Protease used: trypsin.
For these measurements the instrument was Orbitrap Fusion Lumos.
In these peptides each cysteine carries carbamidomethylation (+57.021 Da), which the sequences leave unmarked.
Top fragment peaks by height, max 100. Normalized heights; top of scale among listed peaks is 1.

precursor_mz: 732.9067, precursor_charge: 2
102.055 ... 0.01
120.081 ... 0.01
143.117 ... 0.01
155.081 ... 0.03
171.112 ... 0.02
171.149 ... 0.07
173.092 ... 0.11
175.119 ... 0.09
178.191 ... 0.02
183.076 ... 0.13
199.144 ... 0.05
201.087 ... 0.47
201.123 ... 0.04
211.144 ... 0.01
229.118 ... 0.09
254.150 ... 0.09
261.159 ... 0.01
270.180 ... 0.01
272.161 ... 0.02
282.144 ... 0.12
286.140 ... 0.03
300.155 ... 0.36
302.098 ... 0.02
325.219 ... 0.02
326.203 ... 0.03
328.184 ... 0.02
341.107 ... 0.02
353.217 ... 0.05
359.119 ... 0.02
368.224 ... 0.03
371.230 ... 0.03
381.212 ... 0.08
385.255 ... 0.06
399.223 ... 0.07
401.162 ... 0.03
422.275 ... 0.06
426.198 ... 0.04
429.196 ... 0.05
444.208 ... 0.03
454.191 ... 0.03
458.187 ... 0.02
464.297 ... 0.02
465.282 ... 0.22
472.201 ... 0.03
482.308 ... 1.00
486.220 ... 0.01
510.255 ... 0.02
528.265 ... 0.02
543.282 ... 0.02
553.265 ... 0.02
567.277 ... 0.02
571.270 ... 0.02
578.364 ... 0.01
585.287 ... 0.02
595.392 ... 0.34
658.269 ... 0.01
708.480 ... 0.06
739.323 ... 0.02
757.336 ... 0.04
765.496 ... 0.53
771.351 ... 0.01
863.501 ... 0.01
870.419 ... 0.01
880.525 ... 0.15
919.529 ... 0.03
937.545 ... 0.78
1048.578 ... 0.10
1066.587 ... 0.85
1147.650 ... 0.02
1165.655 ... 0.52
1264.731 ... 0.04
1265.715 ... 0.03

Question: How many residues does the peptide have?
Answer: Residue count: 14.

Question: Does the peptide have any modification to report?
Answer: No reportable modification.

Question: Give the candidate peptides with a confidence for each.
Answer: EAVVEGDGILPPLR - confident

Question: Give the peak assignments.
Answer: y1 175.119 | y3 385.255 | y4 482.308 | y5 595.392 | y6 708.480 | y7 765.496 | y8 880.525 | y9 937.545 | y10 1066.587 | y11 1165.655 | y12 1264.731 | b2 201.087 | b3 300.155 | b4 399.223 | b5 528.265 | b6 585.287 | b8 757.336 | b9 870.419 | y3-NH3 368.224 | y4-H2O 464.297 | y4-NH3 465.282 | y5-NH3 578.364 | y8-NH3 863.501 | y9-H2O 919.529 | y10-H2O 1048.578 | y11-H2O 1147.650 | b2-H2O 183.076 | b3-H2O 282.144 | b4-H2O 381.212 | b5-H2O 510.255 | b6-H2O 567.277 | b8-H2O 739.323 | a1 102.055 | a2 173.092 | a3 272.161 | a4 371.230 | int. AV-CO 143.117 | int. AV 171.112 | int. VV-CO 171.149 | int. VV 199.144 | int. VE-CO 201.123 | int. LP 211.144 | int. VE 229.118 | int. AVV 270.180 | int. VEG 286.140 | int. EGD 302.098 | int. VVE 328.184 | int. EGDG 359.119

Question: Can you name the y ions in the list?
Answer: y1, y3, y4, y5, y6, y7, y8, y9, y10, y11 and y12.

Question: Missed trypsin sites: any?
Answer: Missed cleavages: none.